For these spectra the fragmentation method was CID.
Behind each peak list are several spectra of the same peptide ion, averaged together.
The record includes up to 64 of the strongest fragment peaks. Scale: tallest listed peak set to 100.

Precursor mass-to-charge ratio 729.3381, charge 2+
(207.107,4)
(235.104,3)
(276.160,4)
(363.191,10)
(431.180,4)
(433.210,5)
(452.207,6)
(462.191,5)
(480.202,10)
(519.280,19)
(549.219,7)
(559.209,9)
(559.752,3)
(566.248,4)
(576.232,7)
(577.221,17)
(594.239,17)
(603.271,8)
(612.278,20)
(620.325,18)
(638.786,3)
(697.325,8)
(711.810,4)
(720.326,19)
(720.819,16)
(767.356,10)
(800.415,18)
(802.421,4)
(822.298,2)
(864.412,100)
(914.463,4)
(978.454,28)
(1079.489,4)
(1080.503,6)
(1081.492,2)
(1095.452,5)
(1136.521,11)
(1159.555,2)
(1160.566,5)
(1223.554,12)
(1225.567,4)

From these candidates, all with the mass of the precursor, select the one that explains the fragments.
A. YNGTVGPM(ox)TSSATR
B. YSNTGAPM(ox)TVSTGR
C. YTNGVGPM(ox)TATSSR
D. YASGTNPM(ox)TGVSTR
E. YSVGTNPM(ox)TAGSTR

Which one? D, YASGTNPM(ox)TGVSTR. Tally of matched b and y ions: 1 for A, 5 for B, 1 for C, 15 for D and 3 for E.

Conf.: 99%
Interpreted peaks: a2 at 207.107; b2 at 235.104; y2 at 276.160; y3 at 363.191; a5 at 452.207; b5-H2O at 462.191; b5 at 480.202; y5 at 519.280; y11-H2O++ at 559.752; a6 at 566.248; b6-H2O at 576.232; b6-NH3 at 577.221; b6 at 594.239; y12-H2O++ at 603.271; y12++ at 612.278; y6 at 620.325; y13-H2O++ at 638.786; precursor-CH4SO++ at 697.325; precursor-H2O++ at 720.326; precursor-NH3++ at 720.819; y7 at 767.356; y8-CH4SO at 800.415; y8 at 864.412; y9-CH4SO at 914.463; y9 at 978.454; y10 at 1079.489; b11 at 1095.452; y11 at 1136.521; y12-CH4SO at 1159.555; y12 at 1223.554